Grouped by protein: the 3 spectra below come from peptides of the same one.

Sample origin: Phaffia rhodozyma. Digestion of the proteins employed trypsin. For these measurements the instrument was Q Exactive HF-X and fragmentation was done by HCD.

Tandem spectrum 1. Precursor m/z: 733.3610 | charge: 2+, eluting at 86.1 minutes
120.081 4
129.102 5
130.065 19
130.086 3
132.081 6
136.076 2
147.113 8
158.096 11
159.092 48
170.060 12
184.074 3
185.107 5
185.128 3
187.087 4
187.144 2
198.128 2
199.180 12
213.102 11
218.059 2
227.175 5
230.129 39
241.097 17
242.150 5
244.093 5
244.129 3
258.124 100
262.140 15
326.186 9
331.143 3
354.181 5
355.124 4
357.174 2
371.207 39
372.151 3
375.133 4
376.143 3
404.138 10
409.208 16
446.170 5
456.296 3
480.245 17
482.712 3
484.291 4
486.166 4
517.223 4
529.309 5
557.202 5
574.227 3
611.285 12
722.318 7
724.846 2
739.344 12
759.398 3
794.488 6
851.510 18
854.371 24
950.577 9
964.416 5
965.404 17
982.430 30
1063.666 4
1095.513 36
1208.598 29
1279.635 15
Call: WALLQDQMAFDK (very strong, 99%)
Annotation: 147.11 [y1]; 262.14 [y2]; 409.21 [y3]; 480.25 [y4]; 611.29 [y5]; 739.34 [y6]; 854.37 [y7]; 982.43 [y8]; 1095.51 [y9]; 1208.60 [y10]; 1279.64 [y11]; 258.12 [b2]; 371.21 [b3]; 484.29 [b4]; 129.10 [y1-H2O]; 130.09 [y1-NH3]; 244.13 [y2-H2O]; 722.32 [y6-NH3]; 964.42 [y8-H2O]; 965.40 [y8-NH3]; 482.71 [y8-H2O^2+]; 230.13 [a2]; 456.30 [a4]; 724.85 [prec-NH3^2+]; 185.13 [internal AL]; 199.18 [internal LL-CO]; 227.18 [internal LL]; 242.15 [internal LQ]; 244.09 [internal QD]; 331.14 [internal QMA]; 357.17 [internal LQD]; 372.15 [internal QDQ]; 375.13 [internal DQM]; 446.17 [internal DQMA]; 120.08 [imm F]; 159.09 [imm W]

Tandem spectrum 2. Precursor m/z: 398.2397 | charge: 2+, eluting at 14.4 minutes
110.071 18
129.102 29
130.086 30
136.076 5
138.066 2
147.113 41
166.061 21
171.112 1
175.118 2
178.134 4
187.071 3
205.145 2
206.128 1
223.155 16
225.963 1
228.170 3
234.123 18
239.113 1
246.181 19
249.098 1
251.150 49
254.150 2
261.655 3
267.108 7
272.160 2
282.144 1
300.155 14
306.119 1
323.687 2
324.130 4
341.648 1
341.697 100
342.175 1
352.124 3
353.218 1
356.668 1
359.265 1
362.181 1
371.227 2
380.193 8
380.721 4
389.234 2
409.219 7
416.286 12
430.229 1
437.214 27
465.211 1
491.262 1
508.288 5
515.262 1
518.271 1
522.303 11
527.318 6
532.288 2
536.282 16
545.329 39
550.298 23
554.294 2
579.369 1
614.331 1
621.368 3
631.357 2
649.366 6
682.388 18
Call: LHEGIVK (very strong, 99%)
Annotation: 147.11 [y1]; 246.18 [y2]; 359.27 [y3]; 416.29 [y4]; 545.33 [y5]; 682.39 [y6]; 341.70 [y6^2+]; 251.15 [b2]; 380.19 [b3]; 437.21 [b4]; 550.30 [b5]; 649.37 [b6]; 129.10 [y1-H2O]; 130.09 [y1-NH3]; 228.17 [y2-H2O]; 527.32 [y5-H2O]; 362.18 [b3-H2O]; 532.29 [b5-H2O]; 631.36 [b6-H2O]; 223.16 [a2]; 409.22 [a4]; 522.30 [a5]; 621.37 [a6]; 389.23 [prec-H2O^2+]; 171.11 [internal GI]; 187.07 [internal EG]; 239.11 [internal HE-CO]; 249.10 [internal HE-H2O]; 267.11 [internal HE]; 282.14 [internal EGI-H2O]; 300.16 [internal EGI]; 306.12 [internal HEG-H2O]; 324.13 [internal HEG]; 110.07 [imm H]

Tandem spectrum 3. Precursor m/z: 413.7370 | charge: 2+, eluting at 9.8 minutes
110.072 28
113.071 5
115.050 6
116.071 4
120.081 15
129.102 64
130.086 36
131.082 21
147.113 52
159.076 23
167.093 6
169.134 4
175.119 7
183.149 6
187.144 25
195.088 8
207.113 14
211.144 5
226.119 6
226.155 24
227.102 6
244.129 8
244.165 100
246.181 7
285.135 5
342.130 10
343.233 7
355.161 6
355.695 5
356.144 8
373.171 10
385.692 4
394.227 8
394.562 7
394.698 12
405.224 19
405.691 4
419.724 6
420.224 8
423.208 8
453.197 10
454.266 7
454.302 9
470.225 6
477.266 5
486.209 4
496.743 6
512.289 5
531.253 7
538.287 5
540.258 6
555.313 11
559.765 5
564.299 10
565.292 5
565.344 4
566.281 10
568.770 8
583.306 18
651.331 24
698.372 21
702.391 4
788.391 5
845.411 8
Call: KDEPIPK (very strong, 99%)
Annotation: 147.11 [y1]; 244.17 [y2]; 454.30 [y4]; 698.37 [y6]; 244.13 [b2]; 373.17 [b3]; 470.23 [b4]; 583.31 [b5]; 129.10 [y1-H2O]; 130.09 [y1-NH3]; 226.16 [y2-H2O]; 226.12 [b2-H2O]; 227.10 [b2-NH3]; 355.16 [b3-H2O]; 356.14 [b3-NH3]; 453.20 [b4-NH3]; 566.28 [b5-NH3]; 555.31 [a5]; 405.22 [prec-NH3^2+]; 183.15 [internal PI-CO]; 211.14 [internal PI]; 342.13 [internal DEP]
Probably mixed in: TGSFGHSSGSSVK/3 at m/z 413.20, with 159.08 [b2]; 246.18 [y2]; 477.27 [y5]; 564.30 [y6]; 651.33 [y7]; 788.39 [y8]; 845.41 [y9]

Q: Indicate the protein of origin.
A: Transaldolase (A0A0F7SQE1).

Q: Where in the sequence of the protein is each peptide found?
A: KDEPIPK (271-277), WALLQDQMAFDK (289-300), LHEGIVK (301-307).

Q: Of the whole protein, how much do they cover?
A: 26/324 residues (8%).